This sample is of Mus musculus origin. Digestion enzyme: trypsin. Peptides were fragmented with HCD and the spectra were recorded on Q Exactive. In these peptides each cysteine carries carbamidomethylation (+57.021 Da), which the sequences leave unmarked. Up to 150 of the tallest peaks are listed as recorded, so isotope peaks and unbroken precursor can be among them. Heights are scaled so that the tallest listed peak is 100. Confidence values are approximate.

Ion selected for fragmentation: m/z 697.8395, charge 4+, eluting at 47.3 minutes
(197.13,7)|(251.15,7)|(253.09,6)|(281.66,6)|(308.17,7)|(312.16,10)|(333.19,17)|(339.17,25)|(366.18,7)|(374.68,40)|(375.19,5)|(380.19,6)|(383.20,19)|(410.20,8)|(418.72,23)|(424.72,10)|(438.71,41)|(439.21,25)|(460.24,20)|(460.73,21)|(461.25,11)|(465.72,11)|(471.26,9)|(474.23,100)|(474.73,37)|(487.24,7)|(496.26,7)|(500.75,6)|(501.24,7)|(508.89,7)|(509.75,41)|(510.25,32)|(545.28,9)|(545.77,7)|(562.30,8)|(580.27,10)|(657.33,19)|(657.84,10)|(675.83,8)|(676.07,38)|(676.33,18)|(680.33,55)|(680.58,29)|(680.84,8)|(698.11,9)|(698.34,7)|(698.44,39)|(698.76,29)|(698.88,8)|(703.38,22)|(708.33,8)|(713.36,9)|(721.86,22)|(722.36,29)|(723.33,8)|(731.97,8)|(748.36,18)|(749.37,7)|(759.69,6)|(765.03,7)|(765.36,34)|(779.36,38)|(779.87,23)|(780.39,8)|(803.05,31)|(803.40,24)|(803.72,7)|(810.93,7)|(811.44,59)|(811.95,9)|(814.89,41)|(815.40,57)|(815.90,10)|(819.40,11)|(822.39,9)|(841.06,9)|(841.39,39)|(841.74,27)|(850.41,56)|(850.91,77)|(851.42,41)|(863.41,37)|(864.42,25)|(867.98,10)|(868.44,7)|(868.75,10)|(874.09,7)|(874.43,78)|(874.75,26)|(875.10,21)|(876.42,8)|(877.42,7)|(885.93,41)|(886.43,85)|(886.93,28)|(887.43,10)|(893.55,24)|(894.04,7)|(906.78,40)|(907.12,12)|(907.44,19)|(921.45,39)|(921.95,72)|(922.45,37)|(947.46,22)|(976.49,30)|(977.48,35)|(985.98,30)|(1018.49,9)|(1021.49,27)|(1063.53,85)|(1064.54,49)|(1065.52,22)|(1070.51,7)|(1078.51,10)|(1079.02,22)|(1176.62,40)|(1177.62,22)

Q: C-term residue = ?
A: Arginine (R).

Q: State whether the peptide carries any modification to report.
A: Yes: a diglycine remnant of ubiquitin on K21.

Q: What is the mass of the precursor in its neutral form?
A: With 1.00728 as the proton mass, (m/z − 1.00728) × 4 = 2787.329 Da.

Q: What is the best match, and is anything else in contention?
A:
#1 APVDIHDAQAAAADEHLSICK(gg)QSAR - 99%

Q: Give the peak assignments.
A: 197.13 internal-PV, 251.15 internal-IH, 253.09 internal-HD, 312.16 internal-PVD, 333.19 y3+, 366.18 internal-DIH, 374.68 b7++, 375.19 b7++ isotope, 380.19 internal-EHL, 383.20 b4+, 410.20 b8++, 465.72 b9-NH3++, 474.23 b9++, 474.73 b9++ isotope, 500.75 b10-H2O++, 501.24 b10-NH3++, 509.75 b10++, 510.25 b10++ isotope, 545.28 b11++, 562.30 internal-PVDIH, 657.33 y10++, 703.38 y5+, 721.86 y11++, 722.36 y11++ isotope, 748.36 b7+, 749.37 b7+ isotope, 765.03 y20+++, 779.36 y12++, 814.89 y13++, 815.40 y13++ isotope, 815.90 y13++ 2nd isotope, 819.40 b8+, 841.06 y22+++, 850.41 y14++, 850.91 y14++ isotope, 851.42 y14++ 2nd isotope, 863.41 y6+, 864.42 y6+ isotope, 874.09 y23+++, 885.93 y15++, 886.43 y15++ isotope, 886.93 y15++ 2nd isotope, 887.43 y15++ 3rd isotope, 921.45 y16++, 921.95 y16++ isotope, 922.45 y16++ 2nd isotope, 947.46 b9+, 976.49 y7+, 1018.49 b10+, 1063.53 y8+, 1064.54 y8+ isotope, 1078.51 y19++, 1079.02 y19++ isotope, 1176.62 y9+, 1177.62 y9+ isotope

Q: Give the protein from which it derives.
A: TGF-beta-activated kinase 1 and MAP3K7-binding protein 3 (Tab3, Q571K4), residues 654 to 678.

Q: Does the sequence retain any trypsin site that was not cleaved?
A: No, none.

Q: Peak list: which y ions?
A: y3, y5, y6, y7, y8, y9, y10, y11, y12, y13, y14, y15, y16, y19, y20, y22 and y23.

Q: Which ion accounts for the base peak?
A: At m/z 474.23 the ion is b9++, which denotes the first 9 residues (APVDIHDAQ), charge 2+.